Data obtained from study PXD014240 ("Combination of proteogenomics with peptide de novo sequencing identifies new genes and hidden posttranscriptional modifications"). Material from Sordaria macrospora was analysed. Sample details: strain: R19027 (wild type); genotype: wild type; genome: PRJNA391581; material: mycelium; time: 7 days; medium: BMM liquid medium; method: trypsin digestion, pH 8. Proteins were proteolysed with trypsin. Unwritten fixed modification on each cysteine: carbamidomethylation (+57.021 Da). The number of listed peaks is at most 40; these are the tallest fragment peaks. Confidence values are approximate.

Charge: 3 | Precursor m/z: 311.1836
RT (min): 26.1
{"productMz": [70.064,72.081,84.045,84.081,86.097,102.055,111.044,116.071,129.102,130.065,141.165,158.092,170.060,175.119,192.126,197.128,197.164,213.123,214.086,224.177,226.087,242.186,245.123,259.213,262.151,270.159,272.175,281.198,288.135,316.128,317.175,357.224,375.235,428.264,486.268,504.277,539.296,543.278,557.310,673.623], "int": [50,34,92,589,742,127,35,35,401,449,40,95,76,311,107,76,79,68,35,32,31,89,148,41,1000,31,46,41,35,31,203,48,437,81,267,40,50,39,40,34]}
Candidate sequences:
  KLWELSR: 99%
Modified residues: none | Error: +0.3 ppm | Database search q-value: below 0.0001 | From protein: Cystathionine gamma-synthase (SMACR_09398, A0A8S8ZEG7) | Position in protein: 364-370 | Organism: Sordaria macrospora
Assignments: 262.15 is y2; 86.10 is imm. L/I; 84.08 is imm. K-NH3; 375.24 is y3; 175.12 is y1; 486.27 is y4-H2O; 245.12 is y2-NH3; 102.06 is imm. E; 158.09 is y1-NH3; 84.05 is imm. E-H2O; 242.19 is b2; 428.26 is b3; 539.30 is b4-H2O; 357.22 is y3-H2O; 557.31 is b4; 504.28 is y4; 288.14 is internal WE-CO; 224.18 is b2-H2O; 316.13 is internal WE